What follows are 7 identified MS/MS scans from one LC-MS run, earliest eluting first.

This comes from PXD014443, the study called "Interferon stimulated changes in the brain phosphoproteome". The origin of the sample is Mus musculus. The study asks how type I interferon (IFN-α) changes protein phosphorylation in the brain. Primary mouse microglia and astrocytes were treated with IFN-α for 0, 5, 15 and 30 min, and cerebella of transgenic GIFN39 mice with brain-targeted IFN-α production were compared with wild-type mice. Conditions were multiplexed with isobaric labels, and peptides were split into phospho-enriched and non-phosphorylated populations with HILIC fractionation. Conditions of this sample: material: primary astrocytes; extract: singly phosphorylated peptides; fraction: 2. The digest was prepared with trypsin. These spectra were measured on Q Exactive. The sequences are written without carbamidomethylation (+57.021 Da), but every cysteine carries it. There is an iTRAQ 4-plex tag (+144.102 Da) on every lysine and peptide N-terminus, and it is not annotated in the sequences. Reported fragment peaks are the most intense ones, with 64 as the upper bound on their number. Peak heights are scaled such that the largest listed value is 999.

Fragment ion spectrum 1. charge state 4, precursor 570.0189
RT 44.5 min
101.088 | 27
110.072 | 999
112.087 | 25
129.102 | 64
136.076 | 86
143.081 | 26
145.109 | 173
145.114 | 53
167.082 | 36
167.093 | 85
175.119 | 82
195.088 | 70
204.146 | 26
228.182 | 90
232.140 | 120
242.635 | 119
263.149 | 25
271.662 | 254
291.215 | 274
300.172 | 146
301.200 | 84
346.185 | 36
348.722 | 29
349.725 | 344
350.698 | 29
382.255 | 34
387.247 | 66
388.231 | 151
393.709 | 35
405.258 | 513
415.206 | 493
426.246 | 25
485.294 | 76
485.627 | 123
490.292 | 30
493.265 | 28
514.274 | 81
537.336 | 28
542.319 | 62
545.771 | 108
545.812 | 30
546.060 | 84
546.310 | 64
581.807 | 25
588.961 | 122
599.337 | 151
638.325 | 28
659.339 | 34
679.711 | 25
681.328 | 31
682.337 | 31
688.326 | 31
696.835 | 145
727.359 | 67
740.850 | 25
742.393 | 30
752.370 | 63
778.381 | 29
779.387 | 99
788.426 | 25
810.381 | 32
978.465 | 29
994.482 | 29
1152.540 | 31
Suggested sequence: SNS[+79.9663]PENKYSDSTGHNK
Reliability: 99%
Theoretical neutral mass: 2276.0436 Da
Share of listed intensity explained: 65%
Bond coverage: 9 of 15
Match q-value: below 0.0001
Species: Mus musculus
Observed mass: 2276.046 Da
Peak identities:
101.088 | 27 [unassigned]
110.072 | 999 [immonium H]
112.087 | 25 [unassigned]
129.102 | 64 [unassigned]
136.076 | 86 [immonium Y]
143.081 | 26 [unassigned]
145.109 | 173 [whole tag]
145.114 | 53 [unassigned]
167.082 | 36 [unassigned]
167.093 | 85 [int. GH-CO]
175.119 | 82 [unassigned]
195.088 | 70 [int. GH]
204.146 | 26 [a(1)]
228.182 | 90 [unassigned]
232.140 | 120 [b(1)]
242.635 | 119 [unassigned]
263.149 | 25 [y(3)-NH3(2+)]
271.662 | 254 [y(3)(2+)]
291.215 | 274 [y(1)]
300.172 | 146 [y(4)(2+)]
301.200 | 84 [unassigned]
346.185 | 36 [b(2)]
348.722 | 29 [unassigned]
349.725 | 344 [unassigned]
350.698 | 29 [y(5)(2+)]
382.255 | 34 [unassigned]
387.247 | 66 [y(2)-H2O]
388.231 | 151 [y(2)-NH3]
393.709 | 35 [unassigned]
405.258 | 513 [y(2)]
415.206 | 493 [b(3)-H3PO4]
426.246 | 25 [unassigned]
485.294 | 76 [unassigned]
485.627 | 123 [unassigned]
490.292 | 30 [unassigned]
493.265 | 28 [unassigned]
514.274 | 81 [b(7)-H3PO4(2+)]
537.336 | 28 [unassigned]
542.319 | 62 [y(3)]
545.771 | 108 [unassigned]
545.812 | 30 [unassigned]
546.060 | 84 [unassigned]
546.310 | 64 [unassigned]
581.807 | 25 [unassigned]
588.961 | 122 [y(13)(3+)]
599.337 | 151 [y(4)]
638.325 | 28 [int. KYSD]
659.339 | 34 [unassigned]
679.711 | 25 [unassigned]
681.328 | 31 [unassigned]
682.337 | 31 [unassigned]
688.326 | 31 [unassigned]
696.835 | 145 [b(10)-H3PO4(2+)]
727.359 | 67 [unassigned]
740.850 | 25 [unassigned]
742.393 | 30 [unassigned]
752.370 | 63 [unassigned]
778.381 | 29 [unassigned]
779.387 | 99 [unassigned]
788.426 | 25 [unassigned]
810.381 | 32 [unassigned]
978.465 | 29 [unassigned]
994.482 | 29 [unassigned]
1152.540 | 31 [y(9)]

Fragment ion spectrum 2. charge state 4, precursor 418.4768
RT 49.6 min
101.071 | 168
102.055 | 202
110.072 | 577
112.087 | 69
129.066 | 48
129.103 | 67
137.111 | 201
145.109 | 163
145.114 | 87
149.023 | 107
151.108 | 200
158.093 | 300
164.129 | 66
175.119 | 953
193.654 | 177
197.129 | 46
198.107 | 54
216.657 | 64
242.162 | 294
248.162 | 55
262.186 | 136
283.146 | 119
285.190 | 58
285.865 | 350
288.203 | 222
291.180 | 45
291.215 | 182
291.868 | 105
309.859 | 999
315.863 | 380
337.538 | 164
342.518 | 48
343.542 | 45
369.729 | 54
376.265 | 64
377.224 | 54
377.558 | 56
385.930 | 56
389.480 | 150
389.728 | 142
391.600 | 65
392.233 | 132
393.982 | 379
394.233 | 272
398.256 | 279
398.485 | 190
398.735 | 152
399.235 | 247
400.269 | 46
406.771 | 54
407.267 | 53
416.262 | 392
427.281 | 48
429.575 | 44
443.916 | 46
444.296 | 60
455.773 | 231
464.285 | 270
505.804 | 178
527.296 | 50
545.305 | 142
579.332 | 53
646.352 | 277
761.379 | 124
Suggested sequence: RLS[+79.9663]GKDTEQIR
Reliability: 99%
Theoretical neutral mass: 1669.8756 Da
Share of listed intensity explained: 44%
Bond coverage: 7 of 10
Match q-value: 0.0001
Species: Mus musculus
Observed mass: 1669.878 Da
Peak identities:
101.071 | 168 [immonium Q]
102.055 | 202 [immonium E]
110.072 | 577 [unassigned]
112.087 | 69 [immonium R-NH3]
129.066 | 48 [unassigned]
129.103 | 67 [unassigned]
137.111 | 201 [unassigned]
145.109 | 163 [whole tag]
145.114 | 87 [unassigned]
149.023 | 107 [unassigned]
151.108 | 200 [b(1)(2+)]
158.093 | 300 [y(1)-NH3]
164.129 | 66 [unassigned]
175.119 | 953 [y(1)]
193.654 | 177 [unassigned]
197.129 | 46 [unassigned]
198.107 | 54 [unassigned]
216.657 | 64 [unassigned]
242.162 | 294 [b(3)-H3PO4(2+)]
248.162 | 55 [unassigned]
262.186 | 136 [unassigned]
283.146 | 119 [unassigned]
285.190 | 58 [unassigned]
285.865 | 350 [unassigned]
288.203 | 222 [y(2)]
291.180 | 45 [unassigned]
291.215 | 182 [unassigned]
291.868 | 105 [unassigned]
309.859 | 999 [unassigned]
315.863 | 380 [unassigned]
337.538 | 164 [unassigned]
342.518 | 48 [b(6)(3+)]
343.542 | 45 [unassigned]
369.729 | 54 [unassigned]
376.265 | 64 [unassigned]
377.224 | 54 [unassigned]
377.558 | 56 [unassigned]
385.930 | 56 [unassigned]
389.480 | 150 [unassigned]
389.728 | 142 [unassigned]
391.600 | 65 [unassigned]
392.233 | 132 [unassigned]
393.982 | 379 [precursor-H3PO4(4+)]
394.233 | 272 [precursor-H3PO4(4+)+i]
398.256 | 279 [unassigned]
398.485 | 190 [unassigned]
398.735 | 152 [unassigned]
399.235 | 247 [y(3)-NH3]
400.269 | 46 [unassigned]
406.771 | 54 [b(5)-H3PO4(2+)]
407.267 | 53 [unassigned]
416.262 | 392 [y(3)]
427.281 | 48 [unassigned]
429.575 | 44 [unassigned]
443.916 | 46 [unassigned]
444.296 | 60 [unassigned]
455.773 | 231 [unassigned]
464.285 | 270 [b(6)-H3PO4(2+)]
505.804 | 178 [unassigned]
527.296 | 50 [y(4)-H2O]
545.305 | 142 [y(4)]
579.332 | 53 [b(8)-H3PO4(2+)]
646.352 | 277 [y(5)]
761.379 | 124 [y(6)]

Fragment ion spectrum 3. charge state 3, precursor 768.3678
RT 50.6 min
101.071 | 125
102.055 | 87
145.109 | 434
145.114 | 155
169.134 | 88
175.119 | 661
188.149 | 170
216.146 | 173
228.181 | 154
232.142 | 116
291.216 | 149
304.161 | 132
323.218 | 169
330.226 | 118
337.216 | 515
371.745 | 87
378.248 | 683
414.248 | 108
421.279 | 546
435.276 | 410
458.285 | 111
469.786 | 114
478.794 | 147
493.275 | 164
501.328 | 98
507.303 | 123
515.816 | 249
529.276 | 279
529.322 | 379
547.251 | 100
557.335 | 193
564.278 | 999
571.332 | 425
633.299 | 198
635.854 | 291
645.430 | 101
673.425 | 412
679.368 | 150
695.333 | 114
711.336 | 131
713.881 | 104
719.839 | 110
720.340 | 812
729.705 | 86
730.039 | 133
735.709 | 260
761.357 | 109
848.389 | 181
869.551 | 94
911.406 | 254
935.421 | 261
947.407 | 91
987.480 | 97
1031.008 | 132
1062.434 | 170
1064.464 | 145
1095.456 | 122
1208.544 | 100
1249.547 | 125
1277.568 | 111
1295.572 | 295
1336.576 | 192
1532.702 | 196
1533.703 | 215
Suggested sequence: AQGKPVSGQESSQS[+79.9663]PYER
Reliability: 95%
Theoretical neutral mass: 2302.0834 Da
Share of listed intensity explained: 55%
Bond coverage: 11 of 17
Species: Mus musculus
Observed mass: 2302.082 Da
Peak identities:
101.071 | 125 [immonium Q]
102.055 | 87 [immonium E]
145.109 | 434 [whole tag]
145.114 | 155 [unassigned]
169.134 | 88 [unassigned]
175.119 | 661 [y(1)]
188.149 | 170 [a(1)]
216.146 | 173 [b(1)]
228.181 | 154 [unassigned]
232.142 | 116 [unassigned]
291.216 | 149 [unassigned]
304.161 | 132 [y(2)]
323.218 | 169 [unassigned]
330.226 | 118 [int. GK]
337.216 | 515 [b(4)(2+)]
371.745 | 87 [unassigned]
378.248 | 683 [unassigned]
414.248 | 108 [unassigned]
421.279 | 546 [unassigned]
435.276 | 410 [b(6)(2+)]
458.285 | 111 [int. QGK]
469.786 | 114 [b(7)-H2O(2+)]
478.794 | 147 [b(7)(2+)]
493.275 | 164 [unassigned]
501.328 | 98 [unassigned]
507.303 | 123 [b(8)(2+)]
515.816 | 249 [unassigned]
529.276 | 279 [unassigned]
529.322 | 379 [unassigned]
547.251 | 100 [y(4)-NH3]
557.335 | 193 [unassigned]
564.278 | 999 [y(4)]
571.332 | 425 [b(9)(2+)]
633.299 | 198 [y(5)-H3PO4]
635.854 | 291 [b(10)(2+)]
645.430 | 101 [a(4)]
673.425 | 412 [b(4)]
679.368 | 150 [b(11)(2+)]
695.333 | 114 [unassigned]
711.336 | 131 [unassigned]
713.881 | 104 [b(12)-H2O(2+)]
719.839 | 110 [unassigned]
720.340 | 812 [unassigned]
729.705 | 86 [unassigned]
730.039 | 133 [unassigned]
735.709 | 260 [precursor-H3PO4(3+)]
761.357 | 109 [y(6)-H3PO4]
848.389 | 181 [y(7)-H3PO4]
869.551 | 94 [b(6)]
911.406 | 254 [unassigned]
935.421 | 261 [y(8)-H3PO4]
947.407 | 91 [unassigned]
987.480 | 97 [unassigned]
1031.008 | 132 [unassigned]
1062.434 | 170 [unassigned]
1064.464 | 145 [y(9)-H3PO4]
1095.456 | 122 [unassigned]
1208.544 | 100 [unassigned]
1249.547 | 125 [y(11)-H3PO4]
1277.568 | 111 [unassigned]
1295.572 | 295 [unassigned]
1336.576 | 192 [y(12)-H3PO4]
1532.702 | 196 [y(14)-H3PO4]
1533.703 | 215 [y(14)-H3PO4+i]

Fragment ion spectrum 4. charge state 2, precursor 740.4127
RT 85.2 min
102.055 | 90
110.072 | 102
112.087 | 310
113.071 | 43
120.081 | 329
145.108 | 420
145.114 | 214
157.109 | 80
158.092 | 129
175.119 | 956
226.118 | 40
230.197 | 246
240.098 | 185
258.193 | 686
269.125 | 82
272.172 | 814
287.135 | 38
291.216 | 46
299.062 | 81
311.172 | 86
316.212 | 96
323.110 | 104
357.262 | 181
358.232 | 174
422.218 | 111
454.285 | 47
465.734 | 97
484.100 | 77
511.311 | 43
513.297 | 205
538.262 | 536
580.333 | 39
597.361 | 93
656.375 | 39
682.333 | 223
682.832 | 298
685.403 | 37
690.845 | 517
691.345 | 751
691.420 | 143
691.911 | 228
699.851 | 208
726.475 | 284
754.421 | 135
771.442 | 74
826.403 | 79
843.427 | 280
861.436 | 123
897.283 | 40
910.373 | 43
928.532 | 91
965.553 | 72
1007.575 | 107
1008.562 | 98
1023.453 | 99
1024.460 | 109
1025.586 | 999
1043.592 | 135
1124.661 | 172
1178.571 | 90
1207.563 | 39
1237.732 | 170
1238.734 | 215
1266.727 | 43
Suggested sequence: LVPSDKLS[+79.9663]PR
Reliability: 99%
Theoretical neutral mass: 1478.8102 Da
Share of listed intensity explained: 46%
Bond coverage: 5 of 9
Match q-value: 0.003
Species: Mus musculus
Observed mass: 1478.811 Da
Peak identities:
102.055 | 90 [unassigned]
110.072 | 102 [unassigned]
112.087 | 310 [immonium R-NH3]
113.071 | 43 [unassigned]
120.081 | 329 [unassigned]
145.108 | 420 [whole tag]
145.114 | 214 [unassigned]
157.109 | 80 [y(1)-H2O]
158.092 | 129 [y(1)-NH3]
175.119 | 956 [y(1)]
226.118 | 40 [unassigned]
230.197 | 246 [a(1)]
240.098 | 185 [unassigned]
258.193 | 686 [b(1)]
269.125 | 82 [unassigned]
272.172 | 814 [y(2)]
287.135 | 38 [unassigned]
291.216 | 46 [unassigned]
299.062 | 81 [unassigned]
311.172 | 86 [unassigned]
316.212 | 96 [unassigned]
323.110 | 104 [unassigned]
357.262 | 181 [b(2)]
358.232 | 174 [unassigned]
422.218 | 111 [unassigned]
454.285 | 47 [unassigned]
465.734 | 97 [unassigned]
484.100 | 77 [unassigned]
511.311 | 43 [unassigned]
513.297 | 205 [y(8)-H3PO4(2+)]
538.262 | 536 [unassigned]
580.333 | 39 [unassigned]
597.361 | 93 [unassigned]
656.375 | 39 [b(5)]
682.333 | 223 [unassigned]
682.832 | 298 [unassigned]
685.403 | 37 [int. PSDKL]
690.845 | 517 [unassigned]
691.345 | 751 [unassigned]
691.420 | 143 [precursor-H3PO4(2+)]
691.911 | 228 [unassigned]
699.851 | 208 [unassigned]
726.475 | 284 [y(5)-H3PO4]
754.421 | 135 [unassigned]
771.442 | 74 [unassigned]
826.403 | 79 [unassigned]
843.427 | 280 [unassigned]
861.436 | 123 [unassigned]
897.283 | 40 [unassigned]
910.373 | 43 [unassigned]
928.532 | 91 [y(7)-H3PO4]
965.553 | 72 [unassigned]
1007.575 | 107 [unassigned]
1008.562 | 98 [unassigned]
1023.453 | 99 [unassigned]
1024.460 | 109 [unassigned]
1025.586 | 999 [y(8)-H3PO4]
1043.592 | 135 [unassigned]
1124.661 | 172 [y(9)-H3PO4]
1178.571 | 90 [unassigned]
1207.563 | 39 [unassigned]
1237.732 | 170 [unassigned]
1238.734 | 215 [unassigned]
1266.727 | 43 [unassigned]

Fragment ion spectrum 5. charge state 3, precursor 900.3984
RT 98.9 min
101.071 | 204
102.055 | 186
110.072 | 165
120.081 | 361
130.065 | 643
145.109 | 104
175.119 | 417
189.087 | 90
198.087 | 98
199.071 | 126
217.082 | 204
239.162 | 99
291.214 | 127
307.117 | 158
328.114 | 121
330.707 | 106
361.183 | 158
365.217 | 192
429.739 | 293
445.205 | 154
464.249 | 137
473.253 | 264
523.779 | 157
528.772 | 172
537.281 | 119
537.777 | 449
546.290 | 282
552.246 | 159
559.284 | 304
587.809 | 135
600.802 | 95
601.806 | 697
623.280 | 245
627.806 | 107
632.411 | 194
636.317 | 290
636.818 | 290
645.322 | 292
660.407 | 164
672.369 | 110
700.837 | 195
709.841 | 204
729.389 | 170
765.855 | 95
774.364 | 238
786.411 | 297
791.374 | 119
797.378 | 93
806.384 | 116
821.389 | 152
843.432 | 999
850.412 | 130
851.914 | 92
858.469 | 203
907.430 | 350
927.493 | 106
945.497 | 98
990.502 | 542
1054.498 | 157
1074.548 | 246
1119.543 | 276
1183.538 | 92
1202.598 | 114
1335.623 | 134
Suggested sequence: KGWS[+79.9663]ESEQSEEFGGGIATM[+15.9949]ER
Reliability: 98%
Theoretical neutral mass: 2698.1826 Da
Share of listed intensity explained: 68%
Bond coverage: 8 of 20
Species: Mus musculus
Observed mass: 2698.173 Da
Peak identities:
101.071 | 204 [immonium Q]
102.055 | 186 [immonium E]
110.072 | 165 [unassigned]
120.081 | 361 [immonium F]
130.065 | 643 [unassigned]
145.109 | 104 [whole tag]
175.119 | 417 [y(1)]
189.087 | 90 [int. ES-CO]
198.087 | 98 [unassigned]
199.071 | 126 [int. ES-H2O]
217.082 | 204 [int. ES]
239.162 | 99 [unassigned]
291.214 | 127 [unassigned]
307.117 | 158 [unassigned]
328.114 | 121 [unassigned]
330.707 | 106 [b(3)(2+)]
361.183 | 158 [unassigned]
365.217 | 192 [b(4)-H3PO4(2+)]
429.739 | 293 [b(5)-H3PO4(2+)]
445.205 | 154 [unassigned]
464.249 | 137 [unassigned]
473.253 | 264 [b(6)-H3PO4(2+)]
523.779 | 157 [unassigned]
528.772 | 172 [unassigned]
537.281 | 119 [unassigned]
537.777 | 449 [b(7)-H3PO4(2+)]
546.290 | 282 [unassigned]
552.246 | 159 [y(4)]
559.284 | 304 [y(5)-CH4SO]
587.809 | 135 [unassigned]
600.802 | 95 [unassigned]
601.806 | 697 [b(8)-H3PO4(2+)]
623.280 | 245 [y(5)]
627.806 | 107 [unassigned]
632.411 | 194 [a(3)]
636.317 | 290 [unassigned]
636.818 | 290 [unassigned]
645.322 | 292 [b(9)-H3PO4(2+)]
660.407 | 164 [b(3)]
672.369 | 110 [y(6)-CH4SO]
700.837 | 195 [unassigned]
709.841 | 204 [b(10)-H3PO4(2+)]
729.389 | 170 [y(7)-CH4SO]
765.855 | 95 [unassigned]
774.364 | 238 [b(11)-H3PO4(2+)]
786.411 | 297 [y(8)-CH4SO]
791.374 | 119 [unassigned]
797.378 | 93 [unassigned]
806.384 | 116 [unassigned]
821.389 | 152 [unassigned]
843.432 | 999 [y(9)-CH4SO]
850.412 | 130 [y(8)]
851.914 | 92 [unassigned]
858.469 | 203 [b(5)-H3PO4]
907.430 | 350 [y(9)]
927.493 | 106 [unassigned]
945.497 | 98 [b(6)-H3PO4]
990.502 | 542 [y(10)-CH4SO]
1054.498 | 157 [y(10)]
1074.548 | 246 [b(7)-H3PO4]
1119.543 | 276 [y(11)-CH4SO]
1183.538 | 92 [y(11)]
1202.598 | 114 [b(8)-H3PO4]
1335.623 | 134 [y(13)-CH4SO]

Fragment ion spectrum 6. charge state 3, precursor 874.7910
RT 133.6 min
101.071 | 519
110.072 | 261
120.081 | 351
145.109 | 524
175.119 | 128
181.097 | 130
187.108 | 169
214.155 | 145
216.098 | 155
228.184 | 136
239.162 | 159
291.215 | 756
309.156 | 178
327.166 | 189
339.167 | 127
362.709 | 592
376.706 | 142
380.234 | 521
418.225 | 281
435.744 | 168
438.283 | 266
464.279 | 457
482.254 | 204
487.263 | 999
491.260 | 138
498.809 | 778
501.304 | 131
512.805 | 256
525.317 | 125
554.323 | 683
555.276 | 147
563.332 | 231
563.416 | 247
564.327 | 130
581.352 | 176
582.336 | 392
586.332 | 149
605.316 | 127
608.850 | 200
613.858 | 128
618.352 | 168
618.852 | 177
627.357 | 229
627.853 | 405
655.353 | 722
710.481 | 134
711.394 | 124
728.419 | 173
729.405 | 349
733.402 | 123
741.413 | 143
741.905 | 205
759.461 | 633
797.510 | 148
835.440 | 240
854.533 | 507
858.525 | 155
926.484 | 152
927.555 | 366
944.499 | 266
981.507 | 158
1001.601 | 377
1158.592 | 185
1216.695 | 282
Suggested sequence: KLGGDVS[+79.9663]PTQIDVSQFGSFK
Reliability: 99%
Theoretical neutral mass: 2621.3468 Da
Share of listed intensity explained: 42%
Bond coverage: 9 of 19
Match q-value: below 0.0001
Species: Mus musculus
Observed mass: 2621.351 Da
Peak identities:
101.071 | 519 [immonium Q]
110.072 | 261 [unassigned]
120.081 | 351 [immonium F]
145.109 | 524 [whole tag]
175.119 | 128 [unassigned]
181.097 | 130 [unassigned]
187.108 | 169 [unassigned]
214.155 | 145 [unassigned]
216.098 | 155 [unassigned]
228.184 | 136 [unassigned]
239.162 | 159 [unassigned]
291.215 | 756 [y(1)]
309.156 | 178 [int. PTQ-H2O]
327.166 | 189 [int. PTQ]
339.167 | 127 [unassigned]
362.709 | 592 [unassigned]
376.706 | 142 [unassigned]
380.234 | 521 [b(5)(2+)]
418.225 | 281 [unassigned]
435.744 | 168 [unassigned]
438.283 | 266 [y(2)]
464.279 | 457 [b(7)-H3PO4(2+)]
482.254 | 204 [unassigned]
487.263 | 999 [unassigned]
491.260 | 138 [unassigned]
498.809 | 778 [unassigned]
501.304 | 131 [unassigned]
512.805 | 256 [b(8)-H3PO4(2+)]
525.317 | 125 [y(3)]
554.323 | 683 [unassigned]
555.276 | 147 [int. PTQID]
563.332 | 231 [b(9)-H3PO4(2+)]
563.416 | 247 [unassigned]
564.327 | 130 [y(4)-H2O]
581.352 | 176 [unassigned]
582.336 | 392 [y(4)]
586.332 | 149 [unassigned]
605.316 | 127 [unassigned]
608.850 | 200 [unassigned]
613.858 | 128 [unassigned]
618.352 | 168 [unassigned]
618.852 | 177 [unassigned]
627.357 | 229 [b(10)-H3PO4(2+)]
627.853 | 405 [unassigned]
655.353 | 722 [unassigned]
710.481 | 134 [unassigned]
711.394 | 124 [y(5)-H2O]
728.419 | 173 [unassigned]
729.405 | 349 [y(5)]
733.402 | 123 [unassigned]
741.413 | 143 [b(12)-H3PO4(2+)]
741.905 | 205 [unassigned]
759.461 | 633 [b(5)]
797.510 | 148 [unassigned]
835.440 | 240 [unassigned]
854.533 | 507 [unassigned]
858.525 | 155 [b(6)]
926.484 | 152 [y(7)-H2O]
927.555 | 366 [b(7)-H3PO4]
944.499 | 266 [y(7)]
981.507 | 158 [unassigned]
1001.601 | 377 [unassigned]
1158.592 | 185 [y(9)]
1216.695 | 282 [unassigned]

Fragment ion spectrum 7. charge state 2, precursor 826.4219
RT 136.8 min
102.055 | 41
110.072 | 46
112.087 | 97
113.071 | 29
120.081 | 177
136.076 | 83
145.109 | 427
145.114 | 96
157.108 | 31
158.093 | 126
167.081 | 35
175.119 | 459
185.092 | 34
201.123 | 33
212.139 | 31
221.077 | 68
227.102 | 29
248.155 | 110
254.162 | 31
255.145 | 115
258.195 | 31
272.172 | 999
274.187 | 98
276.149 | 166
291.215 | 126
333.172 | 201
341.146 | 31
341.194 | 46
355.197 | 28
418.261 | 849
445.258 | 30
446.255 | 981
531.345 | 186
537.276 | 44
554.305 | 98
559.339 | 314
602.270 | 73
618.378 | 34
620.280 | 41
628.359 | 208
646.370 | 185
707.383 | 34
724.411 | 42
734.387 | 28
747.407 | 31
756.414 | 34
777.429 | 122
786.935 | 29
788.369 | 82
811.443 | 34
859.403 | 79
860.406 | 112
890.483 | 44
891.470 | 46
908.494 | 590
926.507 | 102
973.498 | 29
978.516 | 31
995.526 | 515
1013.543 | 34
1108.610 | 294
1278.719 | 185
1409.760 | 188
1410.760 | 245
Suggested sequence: MGLLSPSGIGGVS[+79.9663]PR
Reliability: 99%
Theoretical neutral mass: 1650.8286 Da
Share of listed intensity explained: 77%
Bond coverage: 7 of 14
Species: Mus musculus
Observed mass: 1650.829 Da
Peak identities:
102.055 | 41 [unassigned]
110.072 | 46 [unassigned]
112.087 | 97 [immonium R-NH3]
113.071 | 29 [unassigned]
120.081 | 177 [unassigned]
136.076 | 83 [unassigned]
145.109 | 427 [whole tag]
145.114 | 96 [unassigned]
157.108 | 31 [y(1)-H2O]
158.093 | 126 [y(1)-NH3]
167.081 | 35 [int. SP-H2O]
175.119 | 459 [y(1)]
185.092 | 34 [int. SP]
201.123 | 33 [int. LS]
212.139 | 31 [unassigned]
221.077 | 68 [unassigned]
227.102 | 29 [unassigned]
248.155 | 110 [a(1)]
254.162 | 31 [y(2)-H2O]
255.145 | 115 [y(2)-NH3]
258.195 | 31 [unassigned]
272.172 | 999 [y(2)]
274.187 | 98 [unassigned]
276.149 | 166 [b(1)]
291.215 | 126 [unassigned]
333.172 | 201 [b(2)]
341.146 | 31 [unassigned]
341.194 | 46 [y(3)-H3PO4]
355.197 | 28 [int. PSGI]
418.261 | 849 [a(3)]
445.258 | 30 [unassigned]
446.255 | 981 [b(3)]
531.345 | 186 [a(4)]
537.276 | 44 [unassigned]
554.305 | 98 [y(6)-H3PO4]
559.339 | 314 [b(4)]
602.270 | 73 [unassigned]
618.378 | 34 [a(5)]
620.280 | 41 [unassigned]
628.359 | 208 [b(5)-H2O]
646.370 | 185 [b(5)]
707.383 | 34 [unassigned]
724.411 | 42 [y(8)-H3PO4]
734.387 | 28 [unassigned]
747.407 | 31 [unassigned]
756.414 | 34 [unassigned]
777.429 | 122 [precursor-H3PO4(2+)]
786.935 | 29 [unassigned]
788.369 | 82 [unassigned]
811.443 | 34 [y(9)-H3PO4]
859.403 | 79 [unassigned]
860.406 | 112 [unassigned]
890.483 | 44 [unassigned]
891.470 | 46 [unassigned]
908.494 | 590 [y(10)-H3PO4]
926.507 | 102 [unassigned]
973.498 | 29 [unassigned]
978.516 | 31 [unassigned]
995.526 | 515 [y(11)-H3PO4]
1013.543 | 34 [unassigned]
1108.610 | 294 [y(12)-H3PO4]
1278.719 | 185 [y(14)-H3PO4]
1409.760 | 188 [unassigned]
1410.760 | 245 [unassigned]